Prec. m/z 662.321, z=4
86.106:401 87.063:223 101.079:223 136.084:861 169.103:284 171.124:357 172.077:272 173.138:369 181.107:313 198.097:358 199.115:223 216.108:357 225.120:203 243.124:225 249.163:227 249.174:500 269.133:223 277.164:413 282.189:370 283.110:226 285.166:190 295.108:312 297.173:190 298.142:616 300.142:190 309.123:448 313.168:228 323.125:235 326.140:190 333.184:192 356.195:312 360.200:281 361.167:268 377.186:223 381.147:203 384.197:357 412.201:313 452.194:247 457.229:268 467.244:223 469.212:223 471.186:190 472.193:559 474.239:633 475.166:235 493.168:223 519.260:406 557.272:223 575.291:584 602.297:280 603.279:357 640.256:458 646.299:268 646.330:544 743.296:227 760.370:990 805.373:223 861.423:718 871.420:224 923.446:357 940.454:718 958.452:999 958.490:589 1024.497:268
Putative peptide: YLGNATPAENGGNTTNLPTNATNNAR
Probability correct: 0.90
Modified residues: none; Calculated mass: 2645.2430 Da; Bonds covered: 7 of 25; Source protein: Vacuolating cytotoxin autotransporter (vacA, A0A286P1E1); Taxon: Helicobacter pylori
Ion assignments: 249.163 (a(2)), 298.142 (internal PAE), 356.195 (internal LGNA), 360.200 (y(3)), 474.239 (y(4)), 519.260 (b(5)), 557.272 (y(5)-H2O), 575.291 (y(5)), 602.297 (b(6)-H2O), 603.279 (b(6)-NH3), 646.330 (y(6)), 760.370 (y(7)), 861.423 (y(8)), 940.454 (y(9)-H2O)

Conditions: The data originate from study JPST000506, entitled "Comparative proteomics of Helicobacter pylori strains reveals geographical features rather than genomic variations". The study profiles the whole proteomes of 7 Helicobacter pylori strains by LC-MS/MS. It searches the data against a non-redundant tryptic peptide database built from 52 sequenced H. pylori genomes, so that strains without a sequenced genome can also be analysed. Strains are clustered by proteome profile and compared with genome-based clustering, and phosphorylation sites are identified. Sample details: organism: Helicobacter pylori. The peptides result from digestion with trypsin.